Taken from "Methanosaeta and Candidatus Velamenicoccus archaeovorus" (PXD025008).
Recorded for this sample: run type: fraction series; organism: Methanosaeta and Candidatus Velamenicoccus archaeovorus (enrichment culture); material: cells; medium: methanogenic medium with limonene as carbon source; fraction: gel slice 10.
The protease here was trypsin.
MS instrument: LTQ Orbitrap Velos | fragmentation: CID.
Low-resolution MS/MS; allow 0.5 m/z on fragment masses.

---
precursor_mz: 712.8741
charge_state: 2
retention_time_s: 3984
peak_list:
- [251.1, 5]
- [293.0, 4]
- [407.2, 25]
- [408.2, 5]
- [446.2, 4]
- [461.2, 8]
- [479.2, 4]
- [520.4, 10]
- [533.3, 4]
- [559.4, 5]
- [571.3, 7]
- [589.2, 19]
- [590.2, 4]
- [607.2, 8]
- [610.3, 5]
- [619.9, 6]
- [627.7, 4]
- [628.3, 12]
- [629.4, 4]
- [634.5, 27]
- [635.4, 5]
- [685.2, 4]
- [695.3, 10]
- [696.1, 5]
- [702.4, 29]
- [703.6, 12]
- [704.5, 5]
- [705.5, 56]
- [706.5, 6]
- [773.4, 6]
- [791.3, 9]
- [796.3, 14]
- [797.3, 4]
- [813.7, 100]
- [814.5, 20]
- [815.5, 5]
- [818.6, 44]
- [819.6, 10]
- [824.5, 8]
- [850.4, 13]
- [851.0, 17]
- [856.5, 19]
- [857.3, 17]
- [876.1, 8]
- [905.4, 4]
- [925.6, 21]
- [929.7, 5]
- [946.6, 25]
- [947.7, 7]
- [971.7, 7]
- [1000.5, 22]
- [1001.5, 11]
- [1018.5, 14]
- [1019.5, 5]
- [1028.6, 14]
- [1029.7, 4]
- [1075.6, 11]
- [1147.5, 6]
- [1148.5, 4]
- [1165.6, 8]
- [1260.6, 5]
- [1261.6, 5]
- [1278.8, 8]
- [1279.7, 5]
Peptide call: EGYEQIANIFIK
Confidence: 0.99
Modified residues: none; Elemental formula: C66H101N15O20; Calculated monoisotopic mass: 1423.7347 Da; Precursor mass error: -0.8 ppm; Explained intensity: 51%; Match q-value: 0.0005; Observed mass: 1423.734 Da; Order taken from the database: E1-G2, I11-K12
Fragment annotation:
ion	m/z
y3	407.2
y3 isotope	408.2
b4-H2O	461.2
b4	479.2
y4	520.4
b5-H2O	589.2
b5	607.2
y10++	619.9
y5	634.5
y5 isotope	635.4
b6-H2O	702.4
b6-H2O isotope	703.6
y6	705.5
y6 isotope	706.5
b7-H2O	773.4
b7	791.3
y7	818.6
y7 isotope	819.6
b8	905.4
y8	946.6
y8 isotope	947.7
b9-H2O	1000.5
b9	1018.5
b9 isotope	1019.5
y9	1075.6
b10-H2O	1147.5
b10	1165.6
b11-H2O	1260.6
b11-NH3	1261.6